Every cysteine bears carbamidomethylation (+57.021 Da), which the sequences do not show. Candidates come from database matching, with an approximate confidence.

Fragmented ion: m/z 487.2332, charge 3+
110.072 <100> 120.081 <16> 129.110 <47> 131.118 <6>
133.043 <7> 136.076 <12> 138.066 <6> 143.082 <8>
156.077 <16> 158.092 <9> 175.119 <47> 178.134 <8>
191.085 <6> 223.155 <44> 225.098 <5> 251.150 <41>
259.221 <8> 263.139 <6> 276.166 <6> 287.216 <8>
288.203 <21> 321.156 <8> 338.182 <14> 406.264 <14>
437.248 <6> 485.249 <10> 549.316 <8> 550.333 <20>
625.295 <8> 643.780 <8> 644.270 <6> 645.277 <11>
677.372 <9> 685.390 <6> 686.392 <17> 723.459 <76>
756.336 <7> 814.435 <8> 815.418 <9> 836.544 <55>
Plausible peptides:
1. ICEQDHQNFLR [0.90]
Precursor error: +7.1 ppm
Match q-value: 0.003
Source protein: Heat shock protein 105 kDa (HSPH1, Q92598)
Peptide ends: one end was not made by the enzyme
Order not shown by the fragments: I1-D5, N8-F9
Fragment annotation: 110.072 immonium H | 120.081 immonium F | 133.043 immonium C(cam) | 158.092 y1-NH3 | 175.119 y1 | 288.203 y2 | 549.316 y4 | 677.372 y5 | 814.435 y6

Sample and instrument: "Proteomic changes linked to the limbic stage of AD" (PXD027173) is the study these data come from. Sample origin: Homo sapiens. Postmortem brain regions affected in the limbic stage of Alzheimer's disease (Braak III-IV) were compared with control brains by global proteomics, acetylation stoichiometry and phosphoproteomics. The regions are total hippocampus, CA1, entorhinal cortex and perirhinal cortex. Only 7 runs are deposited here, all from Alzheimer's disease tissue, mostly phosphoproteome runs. Digestion: trypsin. Data were collected with HCD fragmentation on Q Exactive HF.